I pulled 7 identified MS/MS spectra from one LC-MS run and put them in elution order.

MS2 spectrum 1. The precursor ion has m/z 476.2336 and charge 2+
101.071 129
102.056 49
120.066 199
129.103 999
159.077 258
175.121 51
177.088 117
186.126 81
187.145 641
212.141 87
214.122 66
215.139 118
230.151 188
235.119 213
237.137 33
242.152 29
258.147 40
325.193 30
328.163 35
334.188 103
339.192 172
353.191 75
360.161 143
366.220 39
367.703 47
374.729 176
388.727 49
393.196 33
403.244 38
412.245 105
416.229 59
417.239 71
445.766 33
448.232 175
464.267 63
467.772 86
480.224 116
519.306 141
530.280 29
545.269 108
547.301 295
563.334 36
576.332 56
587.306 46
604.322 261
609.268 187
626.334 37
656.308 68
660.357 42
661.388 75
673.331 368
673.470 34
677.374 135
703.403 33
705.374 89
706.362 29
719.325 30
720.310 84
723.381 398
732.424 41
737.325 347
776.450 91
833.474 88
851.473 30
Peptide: TLQESAM[Oxidation]R
Chance of being right: 99%
Other candidates: none close
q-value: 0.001
Protein: Trk system potassium uptake protein TrkA (SAMN02745219_01385, A0A1M6F708)
Stretches of unproven order: T1-L2, A6-M7
Ion assignments: y1+ = 175.121, y3+ = 393.196, y4+ = 480.224, y5+ = 609.268, y6+ = 737.325, b2+ = 215.139, y4-CH4SO+ = 416.229, y5-CH4SO+ = 545.269, y6-CH4SO+ = 673.331, y6-H2O+ = 719.325, y6-NH3+ = 720.310, y6-H2O++ = 360.161, b3-H2O+ = 325.193, a2+ = 187.145, Q immonium = 101.071, E immonium = 102.056

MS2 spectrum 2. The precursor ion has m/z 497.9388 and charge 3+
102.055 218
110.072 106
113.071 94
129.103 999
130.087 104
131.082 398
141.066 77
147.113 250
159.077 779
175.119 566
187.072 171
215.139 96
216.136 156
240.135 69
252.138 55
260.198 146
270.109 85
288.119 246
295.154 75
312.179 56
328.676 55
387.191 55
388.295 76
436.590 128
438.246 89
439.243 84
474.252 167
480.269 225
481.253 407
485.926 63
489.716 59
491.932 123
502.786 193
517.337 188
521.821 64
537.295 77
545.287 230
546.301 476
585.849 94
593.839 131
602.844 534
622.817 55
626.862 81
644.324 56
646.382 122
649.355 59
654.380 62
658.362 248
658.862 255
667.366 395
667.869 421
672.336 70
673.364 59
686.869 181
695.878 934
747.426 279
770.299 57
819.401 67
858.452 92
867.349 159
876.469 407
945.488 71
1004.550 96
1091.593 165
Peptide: TGELSKETEEKLK
Chance of being right: 99%
Other candidates: none close
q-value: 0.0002
Stretches of unproven order: none
Ion assignments: y1+ = 147.113, y2+ = 260.198, y3+ = 388.295, y4+ = 517.337, y5+ = 646.382, y6+ = 747.426, y7+ = 876.469, y8++ = 502.786, y9+ = 1091.593, y9++ = 546.301, y10++ = 602.844, y11++ = 667.366, y12++ = 695.878, b2+ = 159.077, b3+ = 288.119, y1-H2O+ = 129.103, y1-NH3+ = 130.087, y7-H2O+ = 858.452, y9-H2O++ = 537.295, y10-H2O++ = 593.839, y11-H2O++ = 658.362, y12-H2O++ = 686.869, b2-H2O+ = 141.066, b3-H2O+ = 270.109, a2+ = 131.082, precursor-H2O+++ = 491.932, internal GE = 187.072, internal SK = 216.136, internal EEK = 387.191, E immonium = 102.055, y11-H2O++ isotope = 658.862, y11++ isotope = 667.869

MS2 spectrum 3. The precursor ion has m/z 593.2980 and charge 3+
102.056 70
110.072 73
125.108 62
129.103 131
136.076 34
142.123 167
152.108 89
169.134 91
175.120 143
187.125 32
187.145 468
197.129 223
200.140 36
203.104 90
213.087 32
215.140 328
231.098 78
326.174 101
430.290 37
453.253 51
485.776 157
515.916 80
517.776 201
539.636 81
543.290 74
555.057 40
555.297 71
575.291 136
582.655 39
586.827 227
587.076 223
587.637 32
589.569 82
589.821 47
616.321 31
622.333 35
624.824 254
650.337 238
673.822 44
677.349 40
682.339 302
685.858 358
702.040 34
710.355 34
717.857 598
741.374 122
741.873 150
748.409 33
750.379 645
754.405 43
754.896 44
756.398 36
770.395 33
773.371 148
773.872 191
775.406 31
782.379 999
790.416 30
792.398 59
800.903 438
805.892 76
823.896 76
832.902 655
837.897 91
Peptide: LTEADVDEAM[Oxidation]KEVRR
Chance of being right: 99%
Other candidates: none close
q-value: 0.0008
Stretches of unproven order: A9-E12, V13-R14
Ion assignments: y1+ = 175.120, y3+ = 430.290, y7++ = 453.253, y8++ = 517.776, y9++ = 575.291, y10++ = 624.824, y11++ = 682.339, y12++ = 717.857, y13++ = 782.379, y14++ = 832.902, b2+ = 215.140, y8-CH4SO++ = 485.776, y9-CH4SO++ = 543.290, y11-CH4SO++ = 650.337, y11-NH3++ = 673.822, y12-CH4SO++ = 685.858, y13-CH4SO++ = 750.379, y13-H2O++ = 773.371, y13-NH3++ = 773.872, y14-CH4SO++ = 800.903, y14-H2O++ = 823.896, b2-H2O+ = 197.129, b3-H2O+ = 326.174, a2+ = 187.145, internal TE-CO = 203.104, internal TE-H2O = 213.087, internal TE = 231.098, E immonium = 102.056

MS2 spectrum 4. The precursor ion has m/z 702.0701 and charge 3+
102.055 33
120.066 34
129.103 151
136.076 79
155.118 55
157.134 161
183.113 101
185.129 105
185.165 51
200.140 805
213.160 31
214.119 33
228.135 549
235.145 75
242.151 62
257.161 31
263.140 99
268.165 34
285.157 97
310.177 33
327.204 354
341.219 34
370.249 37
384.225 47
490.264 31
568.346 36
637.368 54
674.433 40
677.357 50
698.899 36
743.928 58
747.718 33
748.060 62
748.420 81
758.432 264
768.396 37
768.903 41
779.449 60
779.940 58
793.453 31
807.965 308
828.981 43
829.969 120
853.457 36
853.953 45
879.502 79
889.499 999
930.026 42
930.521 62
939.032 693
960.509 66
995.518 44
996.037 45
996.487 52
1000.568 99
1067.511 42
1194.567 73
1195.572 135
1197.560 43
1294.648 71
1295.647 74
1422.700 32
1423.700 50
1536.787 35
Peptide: NLVYVLEAIRKQKAGEATT
Chance of being right: 90%
Other candidates: none close
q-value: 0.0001
Protein: Large ribosomal subunit protein uL10 (rplJ, A0A1M6LZF4)
Stretches of unproven order: N1-L2, L6-E7, A8-T18
Ion assignments: y1+ = 120.066, y12++ = 637.368, y14++ = 758.432, y15++ = 807.965, y16++ = 889.499, y17++ = 939.032, b2+ = 228.135, b3+ = 327.204, b4+ = 490.264, y1-H2O+ = 102.055, y17-H2O++ = 930.026, y17-NH3++ = 930.521, b3-NH3+ = 310.177, a2+ = 200.140, internal AI-CO = 157.134, internal AI = 185.129, internal LV-CO = 185.165, internal LV = 213.160, internal VY-CO = 235.145, internal KQ = 257.161, internal VY = 263.140, Y immonium = 136.076

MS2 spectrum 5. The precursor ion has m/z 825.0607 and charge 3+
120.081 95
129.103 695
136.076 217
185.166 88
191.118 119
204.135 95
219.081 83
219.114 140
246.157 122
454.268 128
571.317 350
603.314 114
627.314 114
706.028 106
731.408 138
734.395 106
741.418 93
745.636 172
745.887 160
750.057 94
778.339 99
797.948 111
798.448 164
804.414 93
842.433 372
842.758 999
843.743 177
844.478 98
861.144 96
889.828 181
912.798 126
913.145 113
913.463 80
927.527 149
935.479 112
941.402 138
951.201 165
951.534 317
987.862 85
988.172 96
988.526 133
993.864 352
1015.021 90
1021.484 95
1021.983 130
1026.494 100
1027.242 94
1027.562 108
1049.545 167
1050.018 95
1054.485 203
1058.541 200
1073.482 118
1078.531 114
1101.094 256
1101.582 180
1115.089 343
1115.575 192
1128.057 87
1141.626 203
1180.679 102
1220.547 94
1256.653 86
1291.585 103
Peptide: FRESEEYIKAFGLDEYYEGK
Chance of being right: 90%
Other candidates: none close
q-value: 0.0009
Stretches of unproven order: F1-E6, G12-E18, G19-K20
Ion assignments: y2+ = 204.135, y9+ = 1073.482, y10+ = 1220.547, y11+ = 1291.585, b6+ = 778.339, b7+ = 941.402, b8+ = 1054.485, b10++ = 627.314, y1-H2O+ = 129.103, a8+ = 1026.494, F immonium = 120.081, Y immonium = 136.076

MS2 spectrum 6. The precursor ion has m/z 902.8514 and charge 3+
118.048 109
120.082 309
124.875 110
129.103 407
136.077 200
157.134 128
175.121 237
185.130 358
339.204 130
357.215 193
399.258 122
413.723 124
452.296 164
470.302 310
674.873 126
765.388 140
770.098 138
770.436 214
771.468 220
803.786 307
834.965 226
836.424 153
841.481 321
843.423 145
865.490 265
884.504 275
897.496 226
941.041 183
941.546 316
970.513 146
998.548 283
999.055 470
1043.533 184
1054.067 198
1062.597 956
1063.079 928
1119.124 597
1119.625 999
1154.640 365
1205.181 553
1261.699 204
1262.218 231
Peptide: IALTAIQDLVEKVALAQNGVREAGAR
Chance of being right: 90%
Other candidates: none close
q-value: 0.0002
Protein: Uncharacterized conserved protein YloU, alkaline shock protein (Asp23) family (SAMN02745219_01778, A0A1M6GLQ6)
Stretches of unproven order: I1-A2, K12-A25
Ion assignments: y1+ = 175.121, y15++ = 770.436, y16++ = 834.965, y17++ = 884.504, y18++ = 941.041, y19++ = 998.548, y20++ = 1062.597, y21++ = 1119.124, y22++ = 1154.640, y23++ = 1205.181, y23+++ = 803.786, y24++ = 1261.699, y24+++ = 841.481, b2+ = 185.130, b4+ = 399.258, b5+ = 470.302, y20-NH3++ = 1054.067, b5-H2O+ = 452.296, a2+ = 157.134, internal VEK-H2O = 339.204, internal VEK = 357.215, y18++ isotope = 941.546, y19++ isotope = 999.055, y21++ isotope = 1119.625

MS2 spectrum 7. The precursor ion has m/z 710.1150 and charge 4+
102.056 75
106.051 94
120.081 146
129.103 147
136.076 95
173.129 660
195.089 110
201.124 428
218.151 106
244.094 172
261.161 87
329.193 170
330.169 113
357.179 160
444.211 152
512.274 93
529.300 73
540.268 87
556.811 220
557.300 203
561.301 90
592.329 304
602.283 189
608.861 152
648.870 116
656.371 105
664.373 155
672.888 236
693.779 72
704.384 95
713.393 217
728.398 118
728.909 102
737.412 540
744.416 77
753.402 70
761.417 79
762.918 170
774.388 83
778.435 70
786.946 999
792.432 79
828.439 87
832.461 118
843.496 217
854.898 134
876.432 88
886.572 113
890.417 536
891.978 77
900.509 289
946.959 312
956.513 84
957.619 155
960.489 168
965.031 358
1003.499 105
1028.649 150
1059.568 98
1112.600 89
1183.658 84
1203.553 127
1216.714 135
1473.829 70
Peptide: GHYQEIMEQLDHLNALLASIQKQAS
Chance of being right: 90%
Other candidates: none close
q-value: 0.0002
Protein: Metallo-beta-lactamase family protein (SAMN02745219_00658, A0A1M6CFG6)
Stretches of unproven order: G1-H2, Y3-N14, S19-I20, Q21-A24
Ion assignments: y1+ = 106.051, y5+ = 561.301, y7+ = 761.417, y8+ = 832.461, b2+ = 195.089, b14++ = 854.898, b15++ = 890.417, b16++ = 946.959, b17++ = 1003.499, y6-H2O+ = 656.371, E immonium = 102.056, Y immonium = 136.076

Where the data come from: The sample derives from Desulfofundulus sp. TPOSR. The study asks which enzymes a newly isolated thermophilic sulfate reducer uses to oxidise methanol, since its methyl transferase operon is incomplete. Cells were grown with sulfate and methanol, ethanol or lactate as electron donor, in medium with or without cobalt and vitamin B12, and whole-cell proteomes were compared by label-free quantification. Sample details: strain: TPOSR (DSM 110707); genome: GCF_011393055.1; material: cells; treatment: lactate (20 mM) as electron donor; time: mid-exponential phase. The enzyme used for digestion was trypsin. Setup: Orbitrap Exploris 480, HCD.